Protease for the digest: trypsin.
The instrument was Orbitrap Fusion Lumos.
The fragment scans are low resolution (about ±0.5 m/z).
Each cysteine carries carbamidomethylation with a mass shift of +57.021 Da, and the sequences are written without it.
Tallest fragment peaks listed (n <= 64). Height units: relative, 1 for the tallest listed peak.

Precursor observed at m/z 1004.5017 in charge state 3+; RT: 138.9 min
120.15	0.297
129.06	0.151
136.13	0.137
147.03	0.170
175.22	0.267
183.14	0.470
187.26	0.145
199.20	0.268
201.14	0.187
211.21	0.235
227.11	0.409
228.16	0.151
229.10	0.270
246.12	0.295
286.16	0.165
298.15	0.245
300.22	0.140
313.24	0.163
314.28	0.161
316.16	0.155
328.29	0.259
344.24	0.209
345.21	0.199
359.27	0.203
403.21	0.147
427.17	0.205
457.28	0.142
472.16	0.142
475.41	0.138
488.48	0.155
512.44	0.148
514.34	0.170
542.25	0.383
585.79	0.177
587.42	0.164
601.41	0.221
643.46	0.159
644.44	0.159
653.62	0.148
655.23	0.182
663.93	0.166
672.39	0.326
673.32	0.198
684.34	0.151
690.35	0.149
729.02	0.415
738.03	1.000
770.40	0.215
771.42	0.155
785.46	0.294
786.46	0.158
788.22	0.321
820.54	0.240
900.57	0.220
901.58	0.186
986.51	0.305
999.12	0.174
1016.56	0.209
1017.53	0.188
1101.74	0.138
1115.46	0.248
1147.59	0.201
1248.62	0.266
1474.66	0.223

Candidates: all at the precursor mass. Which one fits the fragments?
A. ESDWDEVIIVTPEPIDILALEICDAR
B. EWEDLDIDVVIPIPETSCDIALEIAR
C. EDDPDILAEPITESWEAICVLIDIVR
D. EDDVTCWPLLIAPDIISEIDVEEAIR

EWEDLDIDVVIPIPETSCDIALEIAR, option B.

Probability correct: 99%
Peak assignments: 738.03 (y13^2), 729.02 (y13-H2O^2), 542.25 (b4-H2O), 672.39 (y6), 788.22 (b6), 246.12 (y2), 785.46 (y7), 229.10 (y2-NH3), 175.22 (y1), 1248.62 (y11), 1115.46 (b9), 298.15 (b2-H2O), 1474.66 (y13), 601.41 (y5), 900.57 (y8), 1016.56 (b8), 427.17 (b3-H2O), 359.27 (y3), 1147.59 (y10), 655.23 (b5-H2O or y6-NH3), 786.46 (y7 M+1), 316.16 (b2), 488.48 (y4)